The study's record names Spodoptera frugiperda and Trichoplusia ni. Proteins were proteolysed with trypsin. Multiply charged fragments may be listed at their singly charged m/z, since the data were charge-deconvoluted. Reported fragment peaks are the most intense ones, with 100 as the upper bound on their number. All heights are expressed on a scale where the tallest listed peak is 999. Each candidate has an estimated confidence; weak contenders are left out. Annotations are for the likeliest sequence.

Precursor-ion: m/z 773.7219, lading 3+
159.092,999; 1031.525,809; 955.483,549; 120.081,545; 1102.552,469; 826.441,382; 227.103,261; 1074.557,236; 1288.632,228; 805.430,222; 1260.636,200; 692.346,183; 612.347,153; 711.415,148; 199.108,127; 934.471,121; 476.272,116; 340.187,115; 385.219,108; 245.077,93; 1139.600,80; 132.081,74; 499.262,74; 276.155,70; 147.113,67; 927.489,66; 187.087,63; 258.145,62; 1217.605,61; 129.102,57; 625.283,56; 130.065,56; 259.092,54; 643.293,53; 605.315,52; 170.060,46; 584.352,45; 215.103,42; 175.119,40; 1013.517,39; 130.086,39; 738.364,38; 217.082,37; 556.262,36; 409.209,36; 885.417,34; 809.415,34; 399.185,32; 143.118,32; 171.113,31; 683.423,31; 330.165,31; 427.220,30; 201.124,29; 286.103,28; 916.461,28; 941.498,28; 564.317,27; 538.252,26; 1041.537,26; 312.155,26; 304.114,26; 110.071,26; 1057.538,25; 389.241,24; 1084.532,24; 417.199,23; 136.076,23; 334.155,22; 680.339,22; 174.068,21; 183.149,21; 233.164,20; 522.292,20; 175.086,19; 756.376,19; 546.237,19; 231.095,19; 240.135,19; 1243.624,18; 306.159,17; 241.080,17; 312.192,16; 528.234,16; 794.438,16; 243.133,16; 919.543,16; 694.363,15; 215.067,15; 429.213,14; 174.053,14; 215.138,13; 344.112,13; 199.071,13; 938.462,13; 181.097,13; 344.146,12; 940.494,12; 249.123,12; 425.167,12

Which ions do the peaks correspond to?
y_1 at 147.113; y_2 at 276.155; y_3 at 389.241; y_4 at 476.272; y_5 at 605.315; y_6 at 692.346; y_7 at 805.430; y_8 at 934.471; y_9 at 1031.525; y_10 at 1217.605; b_3 at 385.219; b_4 at 499.262; b_5 at 612.347; b_6 at 711.415; b_7 at 826.441; b_8 at 955.483; b_9 at 1102.552; b_10 at 1288.632; y_1-H2O at 129.102; y_1-NH3 at 130.086; y_2-H2O at 258.145; y_8-H2O at 916.461; y_9-H2O at 1013.517; b_7-NH3 at 809.415; b_8-NH3 at 938.462; b_9-H2O at 1084.532; a_5 at 584.352; a_6 at 683.423; a_8 at 927.489; a_9 at 1074.557; a_10 at 1260.636; int. SE-H2O at 199.071; int. PE-CO at 199.108; int. IS at 201.124; int. VD at 215.103; int. EI-CO at 215.138; int. SE at 217.082; int. PE at 227.103; int. EI at 243.133; int. DE at 245.077; int. SES-H2O at 286.103; int. SES at 304.114; int. FW-CO at 306.159; int. EIS-H2O at 312.155; int. EIS at 330.165; int. FW at 334.155; int. PEI at 340.187; int. VDE at 344.146; int. ISES at 417.199; int. PEIS at 427.220; int. PEISE at 556.262; int. PEISES at 643.293; imm. F at 120.081; imm. W at 159.092

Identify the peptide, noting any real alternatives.
RLDNIVDEFWPEISESIEK (prob. 0.99)